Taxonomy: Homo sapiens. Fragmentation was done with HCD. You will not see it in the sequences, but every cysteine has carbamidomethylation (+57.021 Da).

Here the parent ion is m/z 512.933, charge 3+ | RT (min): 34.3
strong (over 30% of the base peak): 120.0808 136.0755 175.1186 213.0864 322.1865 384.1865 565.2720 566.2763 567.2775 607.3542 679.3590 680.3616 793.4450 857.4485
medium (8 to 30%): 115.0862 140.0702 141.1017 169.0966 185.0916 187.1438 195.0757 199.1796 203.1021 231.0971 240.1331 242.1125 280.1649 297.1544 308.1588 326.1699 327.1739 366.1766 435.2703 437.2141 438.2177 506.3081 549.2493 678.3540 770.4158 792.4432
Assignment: SGPAAPAQSYTALFR
ID confidence: firm, 99%
Modified residues: none | Theoretical neutral mass: 1535.7732 Da | Intensity explained: 49% | Protein: Roundabout homolog 4 (ROBO4, Q8WZ75) | Organism: Homo sapiens
Ions assigned:
imm. F: 120.0808
imm. Y: 136.0755
int(PA-CO): 141.1017
int(PA): 169.0966
y(1): 175.1186
int(PAA): 240.1331
b(3): 242.1125
int(PAQ): 297.1544
y(2): 322.1865
b(5)-H2O: 366.1766
b(5): 384.1865
y(3): 435.2703
y(4): 506.3081
y(5): 607.3542
y(6): 770.4158
y(7): 857.4485